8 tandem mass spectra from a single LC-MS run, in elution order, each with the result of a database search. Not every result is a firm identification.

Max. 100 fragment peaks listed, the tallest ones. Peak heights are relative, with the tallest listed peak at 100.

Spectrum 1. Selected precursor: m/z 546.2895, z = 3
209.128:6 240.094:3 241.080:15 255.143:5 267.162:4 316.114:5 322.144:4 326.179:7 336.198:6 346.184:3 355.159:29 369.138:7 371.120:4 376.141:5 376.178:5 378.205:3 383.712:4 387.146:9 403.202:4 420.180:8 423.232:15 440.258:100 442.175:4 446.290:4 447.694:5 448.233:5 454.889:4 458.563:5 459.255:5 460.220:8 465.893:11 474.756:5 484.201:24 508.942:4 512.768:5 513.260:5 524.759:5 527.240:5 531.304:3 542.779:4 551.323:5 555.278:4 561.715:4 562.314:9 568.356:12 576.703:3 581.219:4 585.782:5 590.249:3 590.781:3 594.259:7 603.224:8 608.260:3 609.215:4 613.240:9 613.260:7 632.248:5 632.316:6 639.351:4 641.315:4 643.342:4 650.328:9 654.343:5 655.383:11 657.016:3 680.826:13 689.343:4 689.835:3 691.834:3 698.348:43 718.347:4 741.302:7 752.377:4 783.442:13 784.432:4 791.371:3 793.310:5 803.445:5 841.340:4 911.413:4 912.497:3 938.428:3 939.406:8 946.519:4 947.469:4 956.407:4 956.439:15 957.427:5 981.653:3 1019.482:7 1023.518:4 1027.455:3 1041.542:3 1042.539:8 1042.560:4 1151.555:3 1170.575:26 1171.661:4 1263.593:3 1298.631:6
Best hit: LKPQEEEQSKPPAR [99%]
Backbone bonds with an ion: 9 of 13
Protein: DNA ligase 1 (Lig1, P37913)
Protein positions: 209-222
Assignments:
* 440.258 = y4
* 568.356 = y5
* 655.383 = y6
* 783.442 = y7
* 912.497 = y8
* 1041.542 = y9
* 1170.575 = y10
* 585.782 = y10++
* 1298.631 = y11
* 698.348 = y12++
* 326.179 = y3-NH3
* 423.232 = y4-NH3
* 551.323 = y5-NH3
* 383.712 = y7-NH3++
* 448.233 = y8-NH3++
* 1023.518 = y9-H2O
* 641.315 = y11-NH3++
* 689.343 = y12-H2O++
* 689.835 = y12-NH3++
* 355.159 = internal PQE
* 484.201 = internal PQEE
* 741.302 = internal PQEEEQ

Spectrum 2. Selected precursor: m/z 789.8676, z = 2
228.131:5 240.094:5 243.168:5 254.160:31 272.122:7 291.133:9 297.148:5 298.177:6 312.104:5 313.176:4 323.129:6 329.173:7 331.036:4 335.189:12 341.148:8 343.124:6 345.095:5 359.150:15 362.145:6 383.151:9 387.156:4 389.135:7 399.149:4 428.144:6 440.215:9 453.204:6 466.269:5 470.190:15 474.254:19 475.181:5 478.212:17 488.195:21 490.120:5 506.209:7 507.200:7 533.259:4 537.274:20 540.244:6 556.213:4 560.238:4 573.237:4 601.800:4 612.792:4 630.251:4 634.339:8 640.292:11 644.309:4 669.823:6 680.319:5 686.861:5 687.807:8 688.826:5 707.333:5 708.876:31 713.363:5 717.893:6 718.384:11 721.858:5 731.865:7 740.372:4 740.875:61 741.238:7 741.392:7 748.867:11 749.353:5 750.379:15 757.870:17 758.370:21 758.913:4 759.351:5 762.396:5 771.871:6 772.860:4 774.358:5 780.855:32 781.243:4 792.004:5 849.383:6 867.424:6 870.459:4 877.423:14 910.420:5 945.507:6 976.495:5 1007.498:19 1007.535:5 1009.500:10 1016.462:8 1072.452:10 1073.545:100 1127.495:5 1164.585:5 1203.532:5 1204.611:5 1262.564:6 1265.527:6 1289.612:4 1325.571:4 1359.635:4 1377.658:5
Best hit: TTSSEPVDQAEVTSK [99%]
Backbone bonds with an ion: 10 of 14
Protein: Pre-mRNA-splicing regulator WTAP (Wtap, Q9ER69)
Protein positions: 254-268
Assignments:
* 335.189 = y3
* 634.339 = y6
* 762.396 = y7
* 877.423 = y8
* 976.495 = y9
* 1073.545 = y10
* 537.274 = y10++
* 601.800 = y11++
* 1289.612 = y12
* 688.826 = y13++
* 506.209 = b5
* 1016.462 = b10
* 1359.635 = y13-NH3
* 680.319 = y13-NH3++
* 272.122 = b3-H2O
* 359.150 = b4-H2O
* 488.195 = b5-H2O
* 1127.495 = b11-H2O
* 478.212 = a5
* 440.215 = internal PVDQ
* 640.292 = internal PVDQAE

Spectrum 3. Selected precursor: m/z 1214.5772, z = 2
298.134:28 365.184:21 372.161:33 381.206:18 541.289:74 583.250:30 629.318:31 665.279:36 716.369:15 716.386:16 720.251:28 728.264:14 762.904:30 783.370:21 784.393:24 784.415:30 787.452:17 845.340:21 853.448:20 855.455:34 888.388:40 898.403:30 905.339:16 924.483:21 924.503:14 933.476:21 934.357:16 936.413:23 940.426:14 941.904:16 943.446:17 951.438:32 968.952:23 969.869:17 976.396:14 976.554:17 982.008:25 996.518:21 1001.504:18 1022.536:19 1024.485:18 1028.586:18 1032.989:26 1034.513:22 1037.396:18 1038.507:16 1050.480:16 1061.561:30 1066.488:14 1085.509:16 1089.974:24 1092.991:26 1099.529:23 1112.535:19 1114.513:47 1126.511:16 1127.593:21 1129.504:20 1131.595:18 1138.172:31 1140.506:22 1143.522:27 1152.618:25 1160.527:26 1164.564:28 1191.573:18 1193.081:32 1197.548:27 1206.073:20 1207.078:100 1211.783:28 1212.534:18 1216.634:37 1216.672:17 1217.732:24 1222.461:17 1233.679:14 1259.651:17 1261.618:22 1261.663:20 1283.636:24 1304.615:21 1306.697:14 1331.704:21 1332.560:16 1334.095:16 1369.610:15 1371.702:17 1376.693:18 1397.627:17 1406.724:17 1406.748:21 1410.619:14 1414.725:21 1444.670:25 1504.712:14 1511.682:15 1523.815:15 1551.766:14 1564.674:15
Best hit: TVYQYQC[Carbamidomethyl]TTWKGEELPAEPK [90%]
Backbone bonds with an ion: 7 of 19
Assignments:
* 541.289 = y5
* 1283.636 = y11
* 968.952 = y16++
* 1032.989 = y17++
* 1114.513 = y18++
* 783.370 = b6
* 1092.991 = b18++
* 1024.485 = y17-NH3++
* 1206.073 = precursor-NH3++

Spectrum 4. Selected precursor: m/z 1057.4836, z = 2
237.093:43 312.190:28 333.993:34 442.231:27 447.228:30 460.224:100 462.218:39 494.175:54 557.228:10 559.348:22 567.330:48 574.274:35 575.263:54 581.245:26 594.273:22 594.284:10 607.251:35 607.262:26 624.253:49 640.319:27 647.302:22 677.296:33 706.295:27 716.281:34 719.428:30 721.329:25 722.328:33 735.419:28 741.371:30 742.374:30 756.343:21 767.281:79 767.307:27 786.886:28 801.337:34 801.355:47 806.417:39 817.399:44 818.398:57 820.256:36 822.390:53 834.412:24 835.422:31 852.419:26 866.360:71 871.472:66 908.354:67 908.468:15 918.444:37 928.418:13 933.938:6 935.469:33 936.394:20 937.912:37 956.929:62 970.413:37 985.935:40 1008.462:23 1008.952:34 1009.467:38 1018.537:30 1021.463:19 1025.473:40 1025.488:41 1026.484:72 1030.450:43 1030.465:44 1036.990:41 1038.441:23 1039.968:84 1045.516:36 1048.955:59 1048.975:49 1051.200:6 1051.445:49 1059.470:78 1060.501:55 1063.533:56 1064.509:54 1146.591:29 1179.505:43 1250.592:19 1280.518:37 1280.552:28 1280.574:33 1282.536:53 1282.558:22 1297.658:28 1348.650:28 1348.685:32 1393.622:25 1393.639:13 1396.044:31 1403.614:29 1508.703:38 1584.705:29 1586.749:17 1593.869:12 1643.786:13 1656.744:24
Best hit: GALM[Oxidation]ANFLTQGQVC[Carbamidomethyl]C[Carbamidomethyl]NGTR [99%]
Backbone bonds with an ion: 10 of 18
Protein: 4-trimethylaminobutyraldehyde dehydrogenase (Aldh9a1, Q9JLJ2)
Protein positions: 275-293
Assignments:
* 447.228 = y4
* 607.262 = y5
* 767.281 = y6
* 866.360 = y7
* 1051.445 = y9
* 1179.505 = y10
* 1280.552 = y11
* 1393.639 = y12
* 460.224 = b5
* 574.274 = b6
* 721.329 = b7
* 834.412 = b8
* 935.469 = b9
* 1063.533 = b10
* 581.245 = y10-H2O++
* 817.399 = b8-NH3
* 871.472 = b9-CH4SO
* 918.444 = b9-NH3
* 1045.516 = b10-H2O
* 1025.488 = precursor-CH4SO++
* 1048.975 = precursor-NH3++

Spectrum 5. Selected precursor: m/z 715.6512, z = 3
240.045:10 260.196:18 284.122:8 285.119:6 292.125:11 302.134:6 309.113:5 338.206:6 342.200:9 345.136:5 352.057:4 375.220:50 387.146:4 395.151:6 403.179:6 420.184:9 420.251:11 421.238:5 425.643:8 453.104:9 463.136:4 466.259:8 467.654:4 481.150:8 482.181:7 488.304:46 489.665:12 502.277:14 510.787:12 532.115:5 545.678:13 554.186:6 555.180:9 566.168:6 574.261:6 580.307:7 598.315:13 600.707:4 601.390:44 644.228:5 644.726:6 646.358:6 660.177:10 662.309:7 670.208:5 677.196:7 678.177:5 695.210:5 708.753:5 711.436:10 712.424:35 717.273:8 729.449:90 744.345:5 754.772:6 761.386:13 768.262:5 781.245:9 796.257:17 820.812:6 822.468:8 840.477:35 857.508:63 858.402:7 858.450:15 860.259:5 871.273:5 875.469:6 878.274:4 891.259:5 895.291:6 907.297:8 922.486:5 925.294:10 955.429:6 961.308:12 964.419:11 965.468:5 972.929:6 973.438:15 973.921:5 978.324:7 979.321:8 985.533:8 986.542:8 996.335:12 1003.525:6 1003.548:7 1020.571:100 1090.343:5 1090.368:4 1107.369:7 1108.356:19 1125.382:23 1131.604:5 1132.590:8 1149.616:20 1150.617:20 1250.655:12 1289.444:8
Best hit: C[Carbamidomethyl]EM[Oxidation]EAQNQEYNMLLDIK [55%]; alternatively C[Carbamidomethyl]EMEAQNQEYNM[Oxidation]LLDIK [35%]
Localization is not certain.
Protein: Keratin, type I cytoskeletal 15 (Krt15, Q61414)
Protein positions: 373-389
Assignments (top candidate):
* 260.196 = y2
* 375.220 = y3
* 488.304 = y4
* 601.390 = y5
* 566.168 = b4

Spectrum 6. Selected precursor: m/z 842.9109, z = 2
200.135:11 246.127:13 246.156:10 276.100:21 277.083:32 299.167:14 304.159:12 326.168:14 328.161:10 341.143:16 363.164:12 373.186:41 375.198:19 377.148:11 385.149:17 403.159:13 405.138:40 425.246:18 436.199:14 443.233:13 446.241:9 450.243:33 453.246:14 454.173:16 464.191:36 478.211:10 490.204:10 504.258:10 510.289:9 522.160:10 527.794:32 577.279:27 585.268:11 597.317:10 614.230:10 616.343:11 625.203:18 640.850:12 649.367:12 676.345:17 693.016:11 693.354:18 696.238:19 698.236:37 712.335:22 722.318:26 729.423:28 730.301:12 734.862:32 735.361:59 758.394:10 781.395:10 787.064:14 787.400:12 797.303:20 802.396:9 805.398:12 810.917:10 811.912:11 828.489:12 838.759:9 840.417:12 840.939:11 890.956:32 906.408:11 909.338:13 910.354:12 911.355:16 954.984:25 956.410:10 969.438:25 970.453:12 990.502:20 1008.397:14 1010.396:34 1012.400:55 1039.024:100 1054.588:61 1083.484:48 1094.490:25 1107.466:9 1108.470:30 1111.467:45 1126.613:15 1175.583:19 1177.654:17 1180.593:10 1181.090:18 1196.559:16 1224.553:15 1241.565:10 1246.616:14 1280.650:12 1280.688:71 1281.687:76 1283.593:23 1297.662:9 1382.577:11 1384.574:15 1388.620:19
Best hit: GAM[Oxidation]EPEPEVLLQEAR [99%]
Backbone bonds with an ion: 8 of 14
Protein: Cytokine receptor-like factor 3 (Crlf3, Q9Z2L7)
Protein positions: 3-17
Assignments:
* 246.156 = y2
* 375.198 = y3
* 616.343 = y5
* 729.423 = y6
* 828.489 = y7
* 1054.588 = y9
* 527.794 = y9++
* 1280.688 = y11
* 640.850 = y11++
* 276.100 = b3
* 405.138 = b4
* 956.410 = b9
* 805.398 = y14-H2O++
* 341.143 = b4-CH4SO
* 377.148 = a4
* 810.917 = precursor-CH4SO++
* 1281.687 = y11 M+1
Probably mixed in: ELC[Carbamidomethyl]SLNQEDFFQR (2+), giving y3 450.243, y4 597.317, y5 712.335, y7 969.438, y8 1083.484, y9 1196.559, y10 1283.593

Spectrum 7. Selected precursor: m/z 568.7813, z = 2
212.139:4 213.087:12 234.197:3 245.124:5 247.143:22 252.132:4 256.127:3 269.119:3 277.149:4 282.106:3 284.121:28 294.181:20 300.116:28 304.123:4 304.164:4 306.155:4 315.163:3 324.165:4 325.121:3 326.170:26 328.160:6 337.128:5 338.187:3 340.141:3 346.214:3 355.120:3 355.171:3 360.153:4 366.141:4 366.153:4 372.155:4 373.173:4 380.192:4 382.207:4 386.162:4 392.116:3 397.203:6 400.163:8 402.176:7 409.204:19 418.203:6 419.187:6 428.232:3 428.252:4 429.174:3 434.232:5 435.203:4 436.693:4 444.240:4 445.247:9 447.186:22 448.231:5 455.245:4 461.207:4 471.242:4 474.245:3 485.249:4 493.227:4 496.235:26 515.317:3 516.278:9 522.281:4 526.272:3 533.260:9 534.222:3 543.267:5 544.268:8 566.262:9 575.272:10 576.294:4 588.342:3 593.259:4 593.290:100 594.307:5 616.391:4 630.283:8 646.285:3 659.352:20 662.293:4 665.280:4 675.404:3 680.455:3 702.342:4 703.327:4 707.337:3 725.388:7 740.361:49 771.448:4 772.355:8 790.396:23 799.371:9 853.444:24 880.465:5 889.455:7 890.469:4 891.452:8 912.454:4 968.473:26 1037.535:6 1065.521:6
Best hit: APDLFPSDFK [99%]
Backbone bonds with an ion: 8 of 9
Protein: Transcription initiation factor IIB (Gtf2b, P62915)
Protein positions: 296-305
Assignments:
* 294.181 = y2
* 409.204 = y3
* 496.235 = y4
* 593.290 = y5
* 740.361 = y6
* 853.444 = y7
* 968.473 = y8
* 1065.521 = y9
* 533.260 = y9++
* 284.121 = b3
* 397.203 = b4
* 544.268 = b5
* 277.149 = y2-NH3
* 575.272 = y5-H2O
* 526.272 = b5-H2O
* 256.127 = a3
* 516.278 = a5
* 282.106 = internal PSD-H2O
* 300.116 = internal PSD
* 326.170 = internal PDL
* 447.186 = internal FPSD

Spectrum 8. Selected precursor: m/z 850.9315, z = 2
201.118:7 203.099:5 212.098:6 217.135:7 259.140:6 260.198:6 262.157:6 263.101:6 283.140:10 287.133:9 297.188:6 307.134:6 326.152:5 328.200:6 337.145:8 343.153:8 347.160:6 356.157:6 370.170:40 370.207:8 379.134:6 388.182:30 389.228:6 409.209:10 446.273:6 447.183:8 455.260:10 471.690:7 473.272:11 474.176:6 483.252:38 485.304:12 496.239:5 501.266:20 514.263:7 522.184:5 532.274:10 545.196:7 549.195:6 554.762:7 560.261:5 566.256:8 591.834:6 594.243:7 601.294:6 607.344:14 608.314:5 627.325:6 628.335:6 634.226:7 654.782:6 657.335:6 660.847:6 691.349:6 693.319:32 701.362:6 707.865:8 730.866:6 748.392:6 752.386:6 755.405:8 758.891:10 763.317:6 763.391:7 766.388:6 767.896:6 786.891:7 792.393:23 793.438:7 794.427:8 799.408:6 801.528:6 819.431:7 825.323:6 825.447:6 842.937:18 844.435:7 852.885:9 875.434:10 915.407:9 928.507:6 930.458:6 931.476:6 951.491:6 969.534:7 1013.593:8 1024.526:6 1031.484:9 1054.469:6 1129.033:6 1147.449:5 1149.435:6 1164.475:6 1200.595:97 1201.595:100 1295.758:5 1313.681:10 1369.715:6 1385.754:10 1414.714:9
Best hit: SAQTLPYDAFVVFDK [90%]
Backbone bonds with an ion: 6 of 14
Protein: Toll-like receptor 9 (Tlr9, Q9EQU3)
Protein positions: 864-878
Assignments:
* 409.209 = y3
* 607.344 = y5
* 825.447 = y7
* 1200.595 = y10
* 1313.681 = y11
* 657.335 = y11++
* 1414.714 = y12
* 707.865 = y12++
* 287.133 = b3
* 388.182 = b4
* 501.266 = b5
* 763.391 = y13-NH3++
* 370.170 = b4-H2O
* 483.252 = b5-H2O
* 259.140 = a3
* 473.272 = a5
* 693.319 = internal PYDAFV
* 1201.595 = y10 M+1

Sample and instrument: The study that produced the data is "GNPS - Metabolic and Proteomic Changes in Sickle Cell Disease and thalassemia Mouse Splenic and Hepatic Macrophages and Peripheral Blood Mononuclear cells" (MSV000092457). The biological material was derived from Mus musculus. Conditions of this sample: material: spleen macrophages; health: beta-thalassemia; genotype: Hbbth3/+ (heterozygous beta1/beta2 globin deletion). The sample was digested using trypsin. Instrument | timsTOF Pro 2.